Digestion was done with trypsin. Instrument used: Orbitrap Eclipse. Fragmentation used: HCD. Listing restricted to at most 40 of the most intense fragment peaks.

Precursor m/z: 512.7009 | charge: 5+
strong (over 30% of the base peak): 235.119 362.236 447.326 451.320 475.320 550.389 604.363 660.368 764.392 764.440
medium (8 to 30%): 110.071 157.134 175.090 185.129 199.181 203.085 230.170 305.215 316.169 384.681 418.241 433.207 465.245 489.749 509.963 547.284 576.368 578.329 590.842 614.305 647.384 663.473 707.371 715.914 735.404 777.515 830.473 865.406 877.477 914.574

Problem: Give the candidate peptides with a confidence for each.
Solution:
#1 [TMTpro]-GLEMALLPHLHEHNLVK[TMTpro] [very high, 99%]

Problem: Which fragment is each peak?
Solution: 451.32 = y1 +K[TMTpro], 550.39 = y2 +V, 663.47 = y3 +L, 777.52 = y4 +N, 914.57 = y5 +H, 590.84 = y7++ +HE, 647.38 = y8++ +L, 715.91 = y9++ +H, 764.44 = y10++ +P, 509.96 = y10+++, 362.24 = b1 +[TMTpro]-G, 475.32 = b2 +L, 604.36 = b3 +E, 735.40 = b4 +M, 447.33 = a2, 576.37 = a3, 157.13 = int AL-CO, 175.09 = int MA-CO, 185.13 = int AL, 203.09 = int MA, 235.12 = int PH, 316.17 = int MAL, 614.31 = int PHLHE, 110.07 = imm(H), 305.22 = tag ion